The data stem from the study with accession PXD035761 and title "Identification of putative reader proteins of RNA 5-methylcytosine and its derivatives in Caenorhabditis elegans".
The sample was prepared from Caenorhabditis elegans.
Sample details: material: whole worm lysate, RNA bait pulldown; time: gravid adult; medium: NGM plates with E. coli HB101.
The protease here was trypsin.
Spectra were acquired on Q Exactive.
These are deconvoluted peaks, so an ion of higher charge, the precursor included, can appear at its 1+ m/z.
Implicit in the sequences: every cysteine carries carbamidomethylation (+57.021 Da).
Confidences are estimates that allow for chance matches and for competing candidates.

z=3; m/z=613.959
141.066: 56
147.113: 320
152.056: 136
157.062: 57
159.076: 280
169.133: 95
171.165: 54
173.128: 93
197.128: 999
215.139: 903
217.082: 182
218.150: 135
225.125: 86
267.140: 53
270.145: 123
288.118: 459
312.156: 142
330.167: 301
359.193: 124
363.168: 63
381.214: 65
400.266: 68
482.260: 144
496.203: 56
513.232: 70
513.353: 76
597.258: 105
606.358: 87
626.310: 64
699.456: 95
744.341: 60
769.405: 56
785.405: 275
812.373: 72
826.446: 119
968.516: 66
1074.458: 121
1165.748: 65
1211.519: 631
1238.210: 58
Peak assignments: y1 +K = 147.11 | y2 +A = 218.15 | y3 +Y = 381.21 | y4 +T = 482.26 | y6 +MM = 744.34 | y9 +SQD = 1074.46 | y10 +H = 1211.52 | b3 +EIS = 330.17 | y10-H2O^2 = 597.26 | b2-H2O = 225.13 | b3-H2O = 312.16 | a2 = 215.14
Likeliest peptide: EISSLVHSQDMMTYAK (prob. 0.99)
PTMs: none
Theoretical neutral mass: 1838.8543 Da
Bonds covered: 8 of 15
From protein: Mediator of RNA polymerase II transcription subunit 18 (mdt-18, Q966M5)
Observed mass: 1838.855 Da
Residues whose order the peaks leave open: E1-S3, S4-V6, S8-D10